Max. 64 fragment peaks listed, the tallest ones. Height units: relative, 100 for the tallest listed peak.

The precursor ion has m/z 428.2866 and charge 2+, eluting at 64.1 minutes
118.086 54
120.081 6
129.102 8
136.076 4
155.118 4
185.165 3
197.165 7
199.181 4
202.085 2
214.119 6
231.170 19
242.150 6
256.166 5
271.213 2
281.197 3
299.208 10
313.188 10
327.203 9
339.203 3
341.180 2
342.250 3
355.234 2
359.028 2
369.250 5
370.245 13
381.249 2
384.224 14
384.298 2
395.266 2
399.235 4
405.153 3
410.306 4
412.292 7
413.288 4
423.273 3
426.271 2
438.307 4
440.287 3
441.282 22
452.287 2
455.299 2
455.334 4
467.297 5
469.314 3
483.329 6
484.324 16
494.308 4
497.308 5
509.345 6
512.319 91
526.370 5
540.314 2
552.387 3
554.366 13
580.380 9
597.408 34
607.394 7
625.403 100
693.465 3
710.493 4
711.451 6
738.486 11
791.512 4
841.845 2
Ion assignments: 118.09 y1+, 214.12 internal AAA, 231.17 y2+, 242.15 internal GLA, 256.17 internal LAA, 271.21 a3+, 281.20 b3-H2O+, 299.21 b3+, 313.19 internal GLAA, 327.20 internal LAAA, 342.25 a4+, 369.25 internal AALL, 370.25 b4+, 413.29 a5+, 423.27 b5-H2O+, 441.28 b5+, 484.32 a6+, 494.31 b6-H2O+, 512.32 b6+, 597.41 a7+, 607.39 b7-H2O+, 625.40 b7+, 710.49 a8+, 738.49 b8+
Top candidate: KGLAAALLV 0.99
Theoretical neutral mass: 854.5589 Da
Precursor mass error: -0.3 ppm
Share of listed intensity explained: 72%
Backbone bonds with an ion: 6 of 8
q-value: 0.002
Protein: C-C motif chemokine 18 (CCL18, P55774)
Protein's organism: Homo sapiens
Measured neutral mass: 854.559 Da

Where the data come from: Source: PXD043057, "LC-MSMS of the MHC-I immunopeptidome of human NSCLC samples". Organism(s): Homo sapiens. Proteogenomic study of the MHC class I immunopeptidome of primary non-small cell lung cancer tumors, using sample-specific RNA-seq databases to identify MHC I-associated peptides and classify them as mutated or unmutated tumor antigens. All runs are tumor samples from individual patients, some injected twice, with no treatment or control groups. Sample details: material: lung tumor tissue; clinical group: non-small cell lung carcinoma; extract: MHC class I immunoprecipitation (W6/32), eluted peptides. The peptides were not produced by a protease digestion step. The instrument used was orbitrap.